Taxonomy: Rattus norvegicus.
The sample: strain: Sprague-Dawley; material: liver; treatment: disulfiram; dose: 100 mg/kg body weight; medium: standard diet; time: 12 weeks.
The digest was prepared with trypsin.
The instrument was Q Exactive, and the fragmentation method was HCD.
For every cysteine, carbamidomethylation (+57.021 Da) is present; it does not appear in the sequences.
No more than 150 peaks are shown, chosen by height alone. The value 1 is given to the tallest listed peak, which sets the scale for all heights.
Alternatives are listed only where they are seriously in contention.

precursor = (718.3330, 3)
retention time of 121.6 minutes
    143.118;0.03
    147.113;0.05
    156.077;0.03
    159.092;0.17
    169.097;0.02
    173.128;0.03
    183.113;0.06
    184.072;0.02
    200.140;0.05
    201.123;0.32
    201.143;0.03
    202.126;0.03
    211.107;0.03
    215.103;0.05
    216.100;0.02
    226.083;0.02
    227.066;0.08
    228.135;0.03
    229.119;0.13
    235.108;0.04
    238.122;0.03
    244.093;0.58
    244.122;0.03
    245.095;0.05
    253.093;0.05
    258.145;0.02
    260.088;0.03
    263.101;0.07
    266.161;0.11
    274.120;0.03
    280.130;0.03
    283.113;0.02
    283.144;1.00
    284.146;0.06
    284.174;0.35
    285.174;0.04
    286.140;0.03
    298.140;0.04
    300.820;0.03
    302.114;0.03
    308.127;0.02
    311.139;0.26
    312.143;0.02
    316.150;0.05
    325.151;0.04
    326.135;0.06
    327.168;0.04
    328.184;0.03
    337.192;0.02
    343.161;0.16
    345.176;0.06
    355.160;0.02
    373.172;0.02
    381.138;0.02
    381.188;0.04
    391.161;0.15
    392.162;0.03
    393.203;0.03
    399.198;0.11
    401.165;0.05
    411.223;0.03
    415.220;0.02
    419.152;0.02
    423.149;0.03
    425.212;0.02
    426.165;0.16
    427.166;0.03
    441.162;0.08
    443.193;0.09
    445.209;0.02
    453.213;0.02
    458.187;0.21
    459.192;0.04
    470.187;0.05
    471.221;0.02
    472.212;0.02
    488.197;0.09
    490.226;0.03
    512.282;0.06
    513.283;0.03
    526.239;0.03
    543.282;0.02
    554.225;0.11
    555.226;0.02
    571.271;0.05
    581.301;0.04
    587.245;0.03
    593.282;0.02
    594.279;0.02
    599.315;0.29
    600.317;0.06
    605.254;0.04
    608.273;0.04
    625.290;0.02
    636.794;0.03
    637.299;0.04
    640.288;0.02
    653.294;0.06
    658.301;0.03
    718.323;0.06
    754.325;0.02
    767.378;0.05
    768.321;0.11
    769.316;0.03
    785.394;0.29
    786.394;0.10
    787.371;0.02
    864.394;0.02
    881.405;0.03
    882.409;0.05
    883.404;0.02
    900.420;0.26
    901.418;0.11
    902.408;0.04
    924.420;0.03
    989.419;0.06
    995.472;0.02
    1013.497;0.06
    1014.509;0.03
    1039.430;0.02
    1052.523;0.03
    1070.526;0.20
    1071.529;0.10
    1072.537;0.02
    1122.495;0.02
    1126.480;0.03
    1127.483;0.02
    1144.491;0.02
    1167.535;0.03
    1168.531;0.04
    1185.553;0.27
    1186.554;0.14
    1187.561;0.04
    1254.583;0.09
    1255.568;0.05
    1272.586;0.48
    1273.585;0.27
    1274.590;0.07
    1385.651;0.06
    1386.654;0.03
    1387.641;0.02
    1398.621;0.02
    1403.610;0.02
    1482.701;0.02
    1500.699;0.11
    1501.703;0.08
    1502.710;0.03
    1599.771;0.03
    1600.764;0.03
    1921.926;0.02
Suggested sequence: YFDQVDISN[Deamidated]GLDWSLDHK
Est. probability: 99%
Also possible: -
Modifications: deamidation on N9; Molecular formula: C97H137N23O33; Precursor error: +1.0 ppm; Intensity explained: 81%; Cleavages seen: 17 of 17; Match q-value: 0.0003; Measured neutral mass: 2151.977 Da
Peaks accounted for: y1 = 147.113; imm(W) = 159.092; int(IS-CO) = 173.128; int(IS-H2O) = 183.113; int(QV-CO) = 200.140; int(IS) = 201.123; int(IS) 13C = 202.126; int(VD) = 215.103; int(DQ-CO) = 216.100; int(QV) = 228.135; int(DI) = 229.119; int(FD-CO) = 235.108; int(DQ) = 244.093; int(DQ) 13C = 245.095; int(DH) = 253.093; int(SN[Deamidated]G) = 260.088; int(FD) = 263.101; y2-H2O = 266.161; int(WS) = 274.120; a2 = 283.144; a2 13C = 284.146; y2 = 284.174; int(N[Deamidated]GL) = 286.140; int(DIS-H2O) = 298.140; int(DW) = 302.114; b2 = 311.139; b2 13C = 312.143; int(DIS) = 316.150; int(VDI) = 328.184; int(DQV) = 343.161; int(ISN[Deamidated]G) = 373.172; y3-H2O = 381.188; int(FDQ) = 391.161; int(FDQ) 13C = 392.162; y6++ = 393.203; y3 = 399.198; int(N[Deamidated]GLD) = 401.165; int(VDIS) = 415.220; b3 = 426.165; b3 13C = 427.166; int(SLDH) = 453.213; int(DQVD) = 458.187; int(DQVD) 13C = 459.192; int(FDQV) = 490.226; y4 = 512.282; y4 13C = 513.283; b4 = 554.225; b4 13C = 555.226; y5-H2O = 581.301; y10++ = 593.282; y5 = 599.315; y5 13C = 600.317; y11++ = 636.794; y11++ 13C = 637.299; b5 = 653.294; y6-H2O = 767.378; b6 = 768.321; y6 = 785.394; y6 13C = 786.394; b7 = 881.405; y7-H2O = 882.409; y7-H2O 13C = 883.404; y7 = 900.420; y7 13C = 901.418; y17++ = 995.472; y8 = 1013.497; y8 13C = 1014.509; y9-H2O = 1052.523; y9 = 1070.526; y9 13C = 1071.529; y9 13C2 = 1072.537; y10-H2O = 1167.535; y10-NH3 = 1168.531; y10 = 1185.553; y10 13C = 1186.554; y10 13C2 = 1187.561; y11-H2O = 1254.583; y11-NH3 = 1255.568; y11 = 1272.586; y11 13C = 1273.585; y11 13C2 = 1274.590; y13 = 1500.699; y13 13C = 1501.703; y13 13C2 = 1502.710; y14 = 1599.771; y14 13C = 1600.764